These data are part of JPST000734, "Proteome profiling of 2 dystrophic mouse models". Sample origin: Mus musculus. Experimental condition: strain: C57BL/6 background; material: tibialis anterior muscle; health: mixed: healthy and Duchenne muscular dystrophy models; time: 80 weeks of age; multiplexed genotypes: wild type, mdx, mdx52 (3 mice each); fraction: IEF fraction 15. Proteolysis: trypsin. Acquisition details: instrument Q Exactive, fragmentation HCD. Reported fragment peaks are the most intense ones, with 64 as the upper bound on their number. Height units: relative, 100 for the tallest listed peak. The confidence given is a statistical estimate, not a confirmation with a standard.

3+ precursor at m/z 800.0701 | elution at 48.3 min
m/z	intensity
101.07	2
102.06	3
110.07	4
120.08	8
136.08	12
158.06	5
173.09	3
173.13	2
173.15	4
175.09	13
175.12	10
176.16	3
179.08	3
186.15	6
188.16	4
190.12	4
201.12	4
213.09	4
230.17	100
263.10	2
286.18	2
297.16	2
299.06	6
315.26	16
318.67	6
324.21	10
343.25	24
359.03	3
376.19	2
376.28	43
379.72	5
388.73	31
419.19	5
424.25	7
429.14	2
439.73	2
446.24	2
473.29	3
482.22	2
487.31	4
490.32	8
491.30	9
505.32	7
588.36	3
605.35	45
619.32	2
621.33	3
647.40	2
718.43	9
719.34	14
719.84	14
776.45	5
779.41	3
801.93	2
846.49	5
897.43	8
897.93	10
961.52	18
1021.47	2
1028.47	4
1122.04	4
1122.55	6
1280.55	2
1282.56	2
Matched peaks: 101.07 is immonium Q, 102.06 is immonium E, 120.08 is immonium F, 230.17 is intact tag, 263.10 is int(FD), 315.26 is a1, 324.21 is y3++, 343.25 is b1, 376.19 is int(FDL), 376.28 is y1, 379.72 is y4-H2O++, 388.73 is y4++, 446.24 is y5++, 473.29 is y2-H2O, 490.32 is b2, 491.30 is y2, 605.35 is b3, 647.40 is y3, 718.43 is b4, 719.34 is y9++, 719.84 is y9++ iso1, 776.45 is y4, 846.49 is b5, 897.43 is y12++, 897.93 is y12++ iso1, 961.52 is b6, 1028.47 is y14++
First choice: (+229.16)-IFDLQDW(+15.99)SQEDERDK(+229.16)
Assignment confidence: more likely than not
Alternatives: none